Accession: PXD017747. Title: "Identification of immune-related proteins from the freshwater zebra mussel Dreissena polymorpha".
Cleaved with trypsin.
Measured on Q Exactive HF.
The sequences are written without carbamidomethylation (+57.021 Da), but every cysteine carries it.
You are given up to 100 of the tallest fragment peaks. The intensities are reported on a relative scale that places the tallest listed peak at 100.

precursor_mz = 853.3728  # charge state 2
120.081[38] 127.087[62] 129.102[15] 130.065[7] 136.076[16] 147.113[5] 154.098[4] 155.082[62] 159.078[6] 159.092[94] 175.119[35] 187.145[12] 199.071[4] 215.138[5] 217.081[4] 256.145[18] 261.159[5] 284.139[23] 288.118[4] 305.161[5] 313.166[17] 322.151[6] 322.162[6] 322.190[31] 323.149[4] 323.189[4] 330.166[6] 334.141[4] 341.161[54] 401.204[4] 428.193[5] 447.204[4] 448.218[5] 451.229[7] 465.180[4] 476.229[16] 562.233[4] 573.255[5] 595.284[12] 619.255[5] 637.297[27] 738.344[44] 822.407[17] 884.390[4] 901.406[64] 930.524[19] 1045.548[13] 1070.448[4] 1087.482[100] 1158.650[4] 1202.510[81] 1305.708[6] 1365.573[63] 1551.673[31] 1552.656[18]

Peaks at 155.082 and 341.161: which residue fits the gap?
Here the gap is 186.079, a match for tryptophan (W) with its residue mass of 186.079.

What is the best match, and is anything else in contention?
  GPWYDWYTGEEFR: probable, 90%

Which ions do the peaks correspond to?
175.119 -> y1, 322.190 -> y2, 451.229 -> y3, 637.297 -> y5, 738.344 -> y6, 901.406 -> y7, 1087.482 -> y8, 1202.510 -> y9, 1365.573 -> y10, 1551.673 -> y11, 155.082 -> b2, 341.161 -> b3, 619.255 -> b5, 305.161 -> y2-NH3, 884.390 -> y7-NH3, 1070.448 -> y8-NH3, 323.149 -> b3-H2O, 127.087 -> a2, 313.166 -> a3, 159.078 -> internal TG, 256.145 -> internal PW-CO, 284.139 -> internal PW, 288.118 -> internal TGE, 447.204 -> internal PWY, 465.180 -> internal WYD, 562.233 -> internal PWYD, 120.081 -> imm. F, 136.076 -> imm. Y, 159.092 -> imm. W

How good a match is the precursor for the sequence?
The m/z should be 853.3677 in theory, so the error is +6.0 ppm.

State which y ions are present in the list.
y1, y2, y3, y5, y6, y7, y8, y9, y10 and y11.

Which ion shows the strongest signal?
Assignment for m/z 1087.482: y8, i.e. the last 8 residues (WYTGEEFR), charge 1+.

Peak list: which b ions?
b2, b3 and b5.